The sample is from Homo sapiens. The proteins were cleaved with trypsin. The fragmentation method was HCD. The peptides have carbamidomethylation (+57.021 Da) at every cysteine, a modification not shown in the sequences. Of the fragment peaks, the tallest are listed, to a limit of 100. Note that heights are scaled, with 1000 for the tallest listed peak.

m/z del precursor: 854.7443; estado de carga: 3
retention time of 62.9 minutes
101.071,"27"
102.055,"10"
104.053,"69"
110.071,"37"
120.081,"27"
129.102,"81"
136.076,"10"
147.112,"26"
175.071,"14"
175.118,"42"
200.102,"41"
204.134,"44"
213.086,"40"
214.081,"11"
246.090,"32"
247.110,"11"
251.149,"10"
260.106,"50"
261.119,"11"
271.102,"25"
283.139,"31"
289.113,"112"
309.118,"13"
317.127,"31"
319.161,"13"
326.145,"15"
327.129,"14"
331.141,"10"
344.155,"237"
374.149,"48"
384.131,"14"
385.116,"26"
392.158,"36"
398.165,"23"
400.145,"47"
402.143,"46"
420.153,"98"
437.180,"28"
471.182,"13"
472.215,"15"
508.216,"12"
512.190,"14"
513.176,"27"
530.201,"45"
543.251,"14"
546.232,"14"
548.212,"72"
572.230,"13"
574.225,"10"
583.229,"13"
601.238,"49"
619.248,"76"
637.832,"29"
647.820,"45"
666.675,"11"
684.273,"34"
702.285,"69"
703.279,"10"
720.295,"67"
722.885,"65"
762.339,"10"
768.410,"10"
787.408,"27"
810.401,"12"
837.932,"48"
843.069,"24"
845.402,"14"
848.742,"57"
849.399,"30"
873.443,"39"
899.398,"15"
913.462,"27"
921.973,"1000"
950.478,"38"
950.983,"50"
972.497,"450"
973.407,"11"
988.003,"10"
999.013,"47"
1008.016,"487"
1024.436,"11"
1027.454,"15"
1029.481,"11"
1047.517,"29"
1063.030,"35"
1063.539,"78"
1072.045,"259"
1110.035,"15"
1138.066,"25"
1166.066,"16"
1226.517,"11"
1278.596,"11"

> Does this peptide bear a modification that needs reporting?
No modifications to list.

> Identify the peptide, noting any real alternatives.
1. SSGGMQATPATEGLARPQAPSSSAFR [90%]

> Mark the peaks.
immonium Q = 101.07, immonium E = 102.06, immonium M = 104.05, immonium F = 120.08, b2 = 175.07, y1 = 175.12, int. QA = 200.10, b3-H2O = 214.08, int. GGM = 246.09, int. MQ = 260.11, a4 = 261.12, b4-H2O = 271.10, b4 = 289.11, int. GMQ = 317.13, int. MQA = 331.14, int. GGMQ = 374.15, a5 = 392.16, b5-H2O = 402.14, b5 = 420.15, b6-H2O = 530.20, b6 = 548.21, b7-H2O = 601.24, b7 = 619.25, y12 2+ = 637.83, b8-H2O = 702.29, b8 = 720.30, y14 2+ = 722.89, y15 2+ = 787.41, y16 2+ = 837.93, parent-H2O 3+ = 848.74, y17 2+ = 873.44, y18-NH3 2+ = 913.46, y18 2+ = 921.97, y19 2+ = 972.50, y20-H2O 2+ = 999.01, y20 2+ = 1008.02, y10 = 1047.52, y21-H2O 2+ = 1063.03, y21-NH3 2+ = 1063.54, y21 2+ = 1072.05, y23 2+ = 1166.07

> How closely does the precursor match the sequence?
Referenced to the computed m/z of 854.7504, the error is -7.1 ppm.

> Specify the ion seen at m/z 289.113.
The peak at m/z 289.113 belongs to b4, i.e. the first 4 residues (SSGG), charge 1+.